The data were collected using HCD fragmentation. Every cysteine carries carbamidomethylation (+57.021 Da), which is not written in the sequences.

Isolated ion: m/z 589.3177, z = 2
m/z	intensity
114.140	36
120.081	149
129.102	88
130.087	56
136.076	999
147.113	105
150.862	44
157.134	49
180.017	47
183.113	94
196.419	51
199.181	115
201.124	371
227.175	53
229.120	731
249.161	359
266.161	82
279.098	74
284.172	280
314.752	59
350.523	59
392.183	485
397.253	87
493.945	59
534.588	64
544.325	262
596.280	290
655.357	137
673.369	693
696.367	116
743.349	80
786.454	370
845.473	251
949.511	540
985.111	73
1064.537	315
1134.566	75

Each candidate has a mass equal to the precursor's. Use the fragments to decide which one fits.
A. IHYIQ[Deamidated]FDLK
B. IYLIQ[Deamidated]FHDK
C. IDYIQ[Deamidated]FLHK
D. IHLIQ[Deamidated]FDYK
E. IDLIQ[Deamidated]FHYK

IDYIQ[Deamidated]FLHK, listed as C.

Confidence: 0.99
Peaks accounted for: y1 at 147.113; y2 at 284.172; y3 at 397.253; y4 at 544.325; y5 at 673.369; y6 at 786.454; y7 at 949.511; y8 at 1064.537; b2 at 229.120; b3 at 392.183; y1-H2O at 129.102; y1-NH3 at 130.087; y2-H2O at 266.161; a2 at 201.124; int. DY at 279.098; imm. F at 120.081; imm. Y at 136.076